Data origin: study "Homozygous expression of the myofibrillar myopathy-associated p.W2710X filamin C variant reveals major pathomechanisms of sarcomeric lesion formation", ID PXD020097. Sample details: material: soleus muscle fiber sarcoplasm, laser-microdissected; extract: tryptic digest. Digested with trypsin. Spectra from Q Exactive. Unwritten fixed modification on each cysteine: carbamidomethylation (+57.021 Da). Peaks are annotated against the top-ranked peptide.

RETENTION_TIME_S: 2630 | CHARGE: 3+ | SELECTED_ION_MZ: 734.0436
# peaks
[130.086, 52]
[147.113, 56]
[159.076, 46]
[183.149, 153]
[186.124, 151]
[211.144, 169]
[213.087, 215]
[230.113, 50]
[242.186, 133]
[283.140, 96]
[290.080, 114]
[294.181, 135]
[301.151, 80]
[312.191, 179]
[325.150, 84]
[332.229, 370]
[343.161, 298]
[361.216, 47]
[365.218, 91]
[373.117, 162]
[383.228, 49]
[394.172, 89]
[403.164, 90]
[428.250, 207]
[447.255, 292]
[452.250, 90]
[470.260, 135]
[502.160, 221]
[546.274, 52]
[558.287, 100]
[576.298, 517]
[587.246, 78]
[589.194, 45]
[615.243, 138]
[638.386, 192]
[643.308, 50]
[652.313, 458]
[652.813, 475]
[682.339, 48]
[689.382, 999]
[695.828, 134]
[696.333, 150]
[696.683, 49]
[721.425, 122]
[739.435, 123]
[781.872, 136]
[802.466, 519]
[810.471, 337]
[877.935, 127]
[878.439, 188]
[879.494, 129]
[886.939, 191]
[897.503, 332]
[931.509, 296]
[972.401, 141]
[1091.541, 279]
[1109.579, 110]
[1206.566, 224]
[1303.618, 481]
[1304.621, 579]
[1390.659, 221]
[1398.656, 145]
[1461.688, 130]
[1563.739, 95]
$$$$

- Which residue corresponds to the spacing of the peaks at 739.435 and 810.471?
  For a gap of 71.036, the match is alanine (A), with residue mass 71.037.

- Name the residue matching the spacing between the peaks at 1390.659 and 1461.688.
  The match is alanine (A): gap 71.029, residue mass 71.037.

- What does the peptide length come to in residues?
  Residues: 20.

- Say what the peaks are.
  147.113 y1, 332.229 y3, 447.255 y4, 576.298 y5, 689.382 y6, 802.466 y7, 931.509 y8, 1091.541 y9, 546.274 y9^2, 1206.566 y10, 1303.618 y11, 652.313 y11^2, 1390.659 y12, 695.828 y12^2, 1461.688 y13, 781.872 y14^2, 886.939 y16^2, 242.186 b2, 428.250 b4, 638.386 b6, 739.435 b7, 810.471 b8, 897.503 b9, 1109.579 b11, 1398.656 b13, 130.086 y1-17, 558.287 y5-18, 643.308 y11-18^2, 877.935 y16-18^2, 721.425 b7-18, 361.216 b7-18^2, 879.494 b9-18, 159.076 int AS, 183.149 int PL-28, 186.124 int KG, 211.144 int PL, 213.087 int PD, 290.080 int CE, 294.181 int PLT-18, 301.151 int DGK, 312.191 int PLT, 373.117 int PDC, 383.228 int PLTA, 403.164 int CEI, 470.260 int PLTAS, 502.160 int PDCE, 615.243 int PDCEI, 652.813 y11^2+i, 696.333 y12^2+i, 878.439 y16-18^2+i, 1304.621 y11+i

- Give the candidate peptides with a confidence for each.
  {"LKGEPLTASPDCEIIEDGKK": 0.99}

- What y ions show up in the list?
  y1, y3, y4, y5, y6, y7, y8, y9, y10, y11, y12, y13, y14 and y16.

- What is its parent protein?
  Titin (Ttn, A2ASS6), residues 13574 to 13593.